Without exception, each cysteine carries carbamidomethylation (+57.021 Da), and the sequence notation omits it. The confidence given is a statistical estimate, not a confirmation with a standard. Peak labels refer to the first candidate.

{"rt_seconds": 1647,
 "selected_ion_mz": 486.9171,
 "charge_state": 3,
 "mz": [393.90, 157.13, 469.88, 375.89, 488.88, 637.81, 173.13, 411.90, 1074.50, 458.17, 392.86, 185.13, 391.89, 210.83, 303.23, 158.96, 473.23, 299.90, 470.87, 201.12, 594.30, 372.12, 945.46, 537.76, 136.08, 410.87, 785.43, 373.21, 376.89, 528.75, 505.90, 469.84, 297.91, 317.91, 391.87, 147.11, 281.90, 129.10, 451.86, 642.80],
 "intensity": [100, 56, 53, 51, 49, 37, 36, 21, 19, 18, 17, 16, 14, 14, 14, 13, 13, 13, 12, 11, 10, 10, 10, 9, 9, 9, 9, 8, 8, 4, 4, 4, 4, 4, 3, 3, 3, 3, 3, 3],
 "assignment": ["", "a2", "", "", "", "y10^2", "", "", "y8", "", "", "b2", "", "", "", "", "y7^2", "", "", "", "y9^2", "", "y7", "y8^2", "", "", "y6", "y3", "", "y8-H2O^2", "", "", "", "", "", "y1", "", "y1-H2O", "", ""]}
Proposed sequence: ALSIECQQRPEK
Confidence in the match: 99%
Modifications: only the fixed ones
Mass error: -0.1 ppm
Bond coverage: 7 of 11
Protein match: Large ribosomal subunit protein bL25 (rplY, P73289)
Position in protein: 2-13
Species: Synechocystis sp.

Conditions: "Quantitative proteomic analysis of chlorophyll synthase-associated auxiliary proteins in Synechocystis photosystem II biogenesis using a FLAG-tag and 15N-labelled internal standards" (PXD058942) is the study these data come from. The sample originates from Synechocystis sp. PCC 6803. Sample conditions: strain: FLAG-ChlG/ΔchlG/ΔhliC; genotype: FLAG-tagged ChlG, chlG deletion, hliC knockout; material: thylakoid membranes; treatment: high light (300 µmol photons m-2 s-1); time: 2 h high light; medium: BG11; extract: anti-FLAG pulldown of FLAG-ChlG complexes. Digested with trypsin. Instrument used: Q Exactive HF.